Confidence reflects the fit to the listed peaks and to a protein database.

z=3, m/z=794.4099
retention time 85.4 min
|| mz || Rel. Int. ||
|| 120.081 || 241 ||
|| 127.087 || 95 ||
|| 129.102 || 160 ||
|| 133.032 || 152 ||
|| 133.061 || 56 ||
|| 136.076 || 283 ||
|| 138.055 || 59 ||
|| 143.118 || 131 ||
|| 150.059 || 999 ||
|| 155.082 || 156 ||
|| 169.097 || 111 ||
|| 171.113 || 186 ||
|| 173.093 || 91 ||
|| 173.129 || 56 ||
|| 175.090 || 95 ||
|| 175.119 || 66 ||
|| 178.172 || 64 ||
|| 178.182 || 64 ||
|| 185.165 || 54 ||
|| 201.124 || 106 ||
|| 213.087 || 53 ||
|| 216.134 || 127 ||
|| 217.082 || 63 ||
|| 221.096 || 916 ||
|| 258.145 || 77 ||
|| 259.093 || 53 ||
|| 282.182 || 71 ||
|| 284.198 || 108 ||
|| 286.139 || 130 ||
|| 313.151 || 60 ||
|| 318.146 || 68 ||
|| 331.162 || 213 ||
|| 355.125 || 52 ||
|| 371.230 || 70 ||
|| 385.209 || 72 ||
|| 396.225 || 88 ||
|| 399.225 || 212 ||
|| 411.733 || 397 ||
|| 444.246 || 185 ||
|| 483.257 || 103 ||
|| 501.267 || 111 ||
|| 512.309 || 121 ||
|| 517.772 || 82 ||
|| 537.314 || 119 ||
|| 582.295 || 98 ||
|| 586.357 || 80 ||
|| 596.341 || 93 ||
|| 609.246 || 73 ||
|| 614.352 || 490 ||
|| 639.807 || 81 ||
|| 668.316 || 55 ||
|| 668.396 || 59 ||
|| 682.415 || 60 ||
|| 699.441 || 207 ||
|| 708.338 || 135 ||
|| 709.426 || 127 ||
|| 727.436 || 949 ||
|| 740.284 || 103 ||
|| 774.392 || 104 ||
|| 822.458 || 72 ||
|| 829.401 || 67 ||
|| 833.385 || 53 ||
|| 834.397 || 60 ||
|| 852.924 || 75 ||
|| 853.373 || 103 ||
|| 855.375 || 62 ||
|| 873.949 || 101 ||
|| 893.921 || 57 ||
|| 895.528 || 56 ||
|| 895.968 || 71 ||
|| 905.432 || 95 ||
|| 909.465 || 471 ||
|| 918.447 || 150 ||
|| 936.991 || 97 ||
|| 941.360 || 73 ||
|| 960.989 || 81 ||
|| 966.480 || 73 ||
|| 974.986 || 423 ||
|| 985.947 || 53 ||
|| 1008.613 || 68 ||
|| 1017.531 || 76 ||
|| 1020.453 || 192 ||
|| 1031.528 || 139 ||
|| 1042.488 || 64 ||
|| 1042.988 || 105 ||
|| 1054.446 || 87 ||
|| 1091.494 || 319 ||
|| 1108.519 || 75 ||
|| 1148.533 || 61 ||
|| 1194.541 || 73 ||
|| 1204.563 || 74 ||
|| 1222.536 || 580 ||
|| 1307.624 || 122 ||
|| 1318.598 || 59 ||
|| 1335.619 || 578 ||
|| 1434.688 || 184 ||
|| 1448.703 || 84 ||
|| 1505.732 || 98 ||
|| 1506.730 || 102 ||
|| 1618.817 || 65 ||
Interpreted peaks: 150.059 -> y1, 727.436 -> b7, 221.096 -> y2, 614.352 -> b6, 909.465 -> b18++, 974.986 -> b19++, 331.162 -> b3, 399.225 -> int(DIGL), 699.441 -> a7, 444.246 -> b4, 1031.528 -> b20++, 286.139 -> int(DIG), 216.134 -> b2, 709.426 -> b7-H2O, 501.267 -> b5, 284.198 -> int(IGL), 483.257 -> b5-H2O, 873.949 -> b17++, 596.341 -> b6-H2O, 396.225 -> int(PAIN), 586.357 -> a6, 966.480 -> b19-NH3++, 609.246 -> int(PGHMDA), 282.182 -> int(IPA), 1008.613 -> b10, 313.151 -> b3-H2O, 895.528 -> b9
Plausible peptides:
1. SKDIGLIPAINSPGHMDAMLVAM	secure
Calculated monoisotopic mass: 2380.1953 Da; Mass error: +5.3 ppm; Explained intensity: 45%; Cleavages seen: 14 of 22; Measured neutral mass: 2380.208 Da; Order not fixed by the main ion series: S1-K2, P8-A9, N11-D17

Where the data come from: Protein cleavage by trypsin. The measurements used Orbitrap Fusion Lumos as the mass spectrometer and HCD for fragmentation.